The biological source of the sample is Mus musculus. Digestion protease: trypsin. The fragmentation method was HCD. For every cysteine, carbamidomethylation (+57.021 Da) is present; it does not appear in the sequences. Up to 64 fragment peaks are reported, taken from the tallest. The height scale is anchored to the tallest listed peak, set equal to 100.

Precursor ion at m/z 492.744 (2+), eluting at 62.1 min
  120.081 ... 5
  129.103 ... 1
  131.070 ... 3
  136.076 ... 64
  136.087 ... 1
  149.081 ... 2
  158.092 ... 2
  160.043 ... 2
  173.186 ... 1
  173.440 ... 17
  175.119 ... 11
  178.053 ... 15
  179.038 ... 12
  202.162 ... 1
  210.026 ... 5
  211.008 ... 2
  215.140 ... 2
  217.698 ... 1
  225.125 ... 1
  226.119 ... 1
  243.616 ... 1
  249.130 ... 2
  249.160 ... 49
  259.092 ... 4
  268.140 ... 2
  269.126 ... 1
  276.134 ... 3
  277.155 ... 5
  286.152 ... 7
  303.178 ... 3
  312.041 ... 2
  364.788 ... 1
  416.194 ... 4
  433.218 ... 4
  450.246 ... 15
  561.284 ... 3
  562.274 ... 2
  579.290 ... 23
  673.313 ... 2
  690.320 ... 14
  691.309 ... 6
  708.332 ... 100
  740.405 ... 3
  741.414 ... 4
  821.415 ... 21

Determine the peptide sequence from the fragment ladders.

The 2+ precursor at m/z 492.744 corresponds to a neutral mass of 983.473 Da.

y series from the C-terminal end, starting value H2O + H+ (19.018):
y1 175.119: +156.101 = R
y2 303.178: +128.059 = Q
y3 450.246: +147.068 = F
y4 579.290: +129.044 = E
y5 708.332: +129.042 = E
y6 821.415: +113.083 = L/I
Spacing between the final y ion and MH+: 163.07 = Y

Match: YIEEFQR, calculated mass 983.471 Da. The steps do not tell L from I, so the letters chosen there are not shown by the ladders.

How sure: confident
What each peak is:
175.119  y1
303.178  y2
450.246  y3
579.290  y4
708.332  y5
821.415  y6
277.155  b2
158.092  y1-NH3
286.152  y2-NH3
433.218  y3-NH3
561.284  y4-H2O
690.320  y5-H2O
691.309  y5-NH3
249.160  a2
259.092  internal EE
276.134  internal FQ
120.081  Imm-F
136.076  Imm-Y